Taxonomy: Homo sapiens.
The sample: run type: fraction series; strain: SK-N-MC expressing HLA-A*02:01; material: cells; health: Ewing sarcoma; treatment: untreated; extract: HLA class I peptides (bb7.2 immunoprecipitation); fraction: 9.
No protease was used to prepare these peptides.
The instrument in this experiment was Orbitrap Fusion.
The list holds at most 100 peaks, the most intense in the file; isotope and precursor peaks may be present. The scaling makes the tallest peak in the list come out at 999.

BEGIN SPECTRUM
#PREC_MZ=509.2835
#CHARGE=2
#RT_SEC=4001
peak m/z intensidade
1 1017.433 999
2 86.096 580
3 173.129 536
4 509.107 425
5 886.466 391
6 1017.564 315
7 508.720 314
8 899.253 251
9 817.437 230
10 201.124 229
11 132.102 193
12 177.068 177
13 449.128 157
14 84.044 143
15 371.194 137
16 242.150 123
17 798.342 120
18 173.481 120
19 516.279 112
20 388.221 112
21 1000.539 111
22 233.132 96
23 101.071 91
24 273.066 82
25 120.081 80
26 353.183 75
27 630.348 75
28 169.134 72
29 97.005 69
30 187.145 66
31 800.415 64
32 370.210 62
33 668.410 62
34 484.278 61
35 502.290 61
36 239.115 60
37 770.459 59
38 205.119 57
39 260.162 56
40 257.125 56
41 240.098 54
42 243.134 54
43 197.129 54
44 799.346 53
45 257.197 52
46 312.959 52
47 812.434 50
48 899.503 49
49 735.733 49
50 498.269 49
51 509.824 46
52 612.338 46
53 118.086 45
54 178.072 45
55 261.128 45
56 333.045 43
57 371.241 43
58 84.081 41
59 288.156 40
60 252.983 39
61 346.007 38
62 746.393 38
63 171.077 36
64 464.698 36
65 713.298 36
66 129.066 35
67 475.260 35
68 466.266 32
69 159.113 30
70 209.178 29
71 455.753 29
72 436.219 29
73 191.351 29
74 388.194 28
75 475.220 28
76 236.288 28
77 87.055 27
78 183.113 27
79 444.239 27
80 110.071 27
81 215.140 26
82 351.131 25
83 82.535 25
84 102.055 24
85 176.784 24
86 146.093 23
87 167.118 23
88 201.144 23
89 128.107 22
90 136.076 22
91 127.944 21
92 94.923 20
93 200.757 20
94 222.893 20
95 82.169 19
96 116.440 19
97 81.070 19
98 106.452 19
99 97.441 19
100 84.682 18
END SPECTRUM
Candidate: SLSTLQQQL (very strong)
Monoisotopic mass: 1016.5502 Da; Share of listed intensity explained: 42%; Backbone bonds with an ion: 6 of 8; Protein's organism: Homo sapiens; Precursor neutral mass: 1016.552 Da
What each peak is: y1 (132.102), y2 (260.162), y3 (388.221), y4 (516.279), y7 (817.437), b2 (201.124), b3 (288.156), b5 (502.290), b6 (630.348), b8 (886.466), y2-H2O (242.150), y2-NH3 (243.134), y3-H2O (370.210), y4-H2O (498.269), y7-NH3 (800.415), b2-H2O (183.113), b4-H2O (371.194), b5-H2O (484.278), b6-H2O (612.338), a2 (173.129), parent (1017.564), imm Q-NH3 (84.044), imm L/I (86.096), imm Q (101.071)